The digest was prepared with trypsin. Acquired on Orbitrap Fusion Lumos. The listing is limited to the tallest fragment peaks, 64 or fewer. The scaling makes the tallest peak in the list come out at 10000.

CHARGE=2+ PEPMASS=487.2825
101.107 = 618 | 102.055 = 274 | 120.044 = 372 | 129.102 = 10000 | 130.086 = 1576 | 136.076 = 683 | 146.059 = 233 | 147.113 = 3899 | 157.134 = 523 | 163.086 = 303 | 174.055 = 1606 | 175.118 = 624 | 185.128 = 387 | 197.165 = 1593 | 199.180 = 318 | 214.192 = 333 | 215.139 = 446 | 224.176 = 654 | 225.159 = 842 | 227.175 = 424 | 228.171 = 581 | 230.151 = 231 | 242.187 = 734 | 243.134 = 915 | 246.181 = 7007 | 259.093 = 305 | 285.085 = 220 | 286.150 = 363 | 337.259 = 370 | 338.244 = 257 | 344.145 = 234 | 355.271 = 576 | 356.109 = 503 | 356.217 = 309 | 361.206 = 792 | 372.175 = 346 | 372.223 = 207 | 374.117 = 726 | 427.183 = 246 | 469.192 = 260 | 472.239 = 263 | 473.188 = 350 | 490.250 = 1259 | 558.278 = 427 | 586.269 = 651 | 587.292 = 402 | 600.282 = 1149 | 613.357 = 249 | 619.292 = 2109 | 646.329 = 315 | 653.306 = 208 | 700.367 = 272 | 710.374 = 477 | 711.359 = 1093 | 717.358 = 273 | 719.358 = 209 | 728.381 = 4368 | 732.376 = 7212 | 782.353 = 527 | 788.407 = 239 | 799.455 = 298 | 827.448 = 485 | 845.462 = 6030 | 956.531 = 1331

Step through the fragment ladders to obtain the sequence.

The precursor at m/z 487.2825, charge 2+, has a neutral mass of 972.550 Da.

y ions read from the C-terminal end; the starting point is water plus a proton (19.018):
y1 147.113: +128.095 = K
y2 246.181: +99.068 = V
y3 361.206: +115.025 = D
y4 490.250: +129.044 = E
y5 619.292: +129.042 = E
y6 732.376: +113.084 = L/I
y7 845.462: +113.086 = L/I
The last y ion falls 128.10 short of MH+, which corresponds to K

b series | from N-terminus | start H+ (1.007):
b2 242.187: +241.180 = a gap consistent with K + L/I
b3 355.271: +113.084 = L/I
b5 613.357: +258.086 = maybe E + E
b6 728.381: +115.024 = D
b7 827.448: +99.067 = V
Last b ion to whole peptide (MH+, less water): 128.10 = K

KLLEEDVK, calculated mass 972.549 Da, is the peptide that was matched. The ladders do not distinguish L from I.

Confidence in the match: 0.99
Marked peaks: {"101.11": "a1", "102.06": "E immonium", "129.10": "y1-H2O", "130.09": "y1-NH3", "147.11": "y1", "199.18": "internal LL-CO", "214.19": "a2", "215.14": "internal LE-CO", "224.18": "b2-H2O", "225.16": "b2-NH3", "227.18": "internal LL", "228.17": "y2-H2O", "242.19": "b2", "243.13": "internal LE", "246.18": "y2", "259.09": "internal EE", "337.26": "b3-H2O", "338.24": "b3-NH3", "344.15": "internal EDV", "355.27": "b3", "356.11": "internal EED-H2O", "356.22": "internal LLE", "361.21": "y3", "372.18": "internal LEE", "374.12": "internal EED", "472.24": "y4-H2O", "473.19": "internal EEDV", "490.25": "y4", "613.36": "b5", "619.29": "y5", "710.37": "b6-H2O", "711.36": "b6-NH3", "728.38": "b6", "732.38": "y6", "799.46": "a7", "827.45": "b7", "845.46": "y7"}